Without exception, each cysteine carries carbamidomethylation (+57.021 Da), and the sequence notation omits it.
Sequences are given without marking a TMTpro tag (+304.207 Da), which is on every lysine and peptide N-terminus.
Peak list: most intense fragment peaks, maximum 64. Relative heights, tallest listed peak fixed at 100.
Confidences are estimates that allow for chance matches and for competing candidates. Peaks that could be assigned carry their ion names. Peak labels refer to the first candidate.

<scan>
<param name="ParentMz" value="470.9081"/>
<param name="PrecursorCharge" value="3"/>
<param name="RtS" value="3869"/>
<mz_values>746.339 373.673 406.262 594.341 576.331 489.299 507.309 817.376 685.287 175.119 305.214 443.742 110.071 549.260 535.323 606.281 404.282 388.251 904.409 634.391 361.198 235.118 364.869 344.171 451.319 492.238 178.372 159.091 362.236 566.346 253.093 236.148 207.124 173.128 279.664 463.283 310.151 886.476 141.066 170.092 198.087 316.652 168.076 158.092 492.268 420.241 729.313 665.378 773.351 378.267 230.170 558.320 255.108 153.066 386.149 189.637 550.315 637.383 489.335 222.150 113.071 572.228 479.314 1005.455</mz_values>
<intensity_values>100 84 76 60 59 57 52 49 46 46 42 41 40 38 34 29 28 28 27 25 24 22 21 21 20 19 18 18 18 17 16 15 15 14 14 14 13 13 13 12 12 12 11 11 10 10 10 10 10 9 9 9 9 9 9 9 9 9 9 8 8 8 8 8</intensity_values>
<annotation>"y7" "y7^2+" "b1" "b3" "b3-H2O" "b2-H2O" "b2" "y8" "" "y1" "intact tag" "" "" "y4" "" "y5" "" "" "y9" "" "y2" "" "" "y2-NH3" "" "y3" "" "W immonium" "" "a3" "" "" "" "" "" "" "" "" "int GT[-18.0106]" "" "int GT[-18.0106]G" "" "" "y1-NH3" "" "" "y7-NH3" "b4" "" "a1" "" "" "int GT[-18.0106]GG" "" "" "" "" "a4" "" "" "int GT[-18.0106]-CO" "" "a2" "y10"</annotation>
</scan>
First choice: TTSAGT[-18.0106]GGMWR, high
Modifications: dehydration on T6
Formula: C54[13C]7H96N16[15N]2O18S
Calculated mass: 1409.7046 Da
Bonds covered: 9 of 10
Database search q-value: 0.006

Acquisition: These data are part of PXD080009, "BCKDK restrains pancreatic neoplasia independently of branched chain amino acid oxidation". The specimen is from Mus musculus. Experimental condition: material: pancreas tissue; extract: phosphopeptide enrichment (Fe-NTA). The protein sample was treated with trypsin for digestion. The instrument was Orbitrap Fusion Lumos, and the fragmentation method was HCD.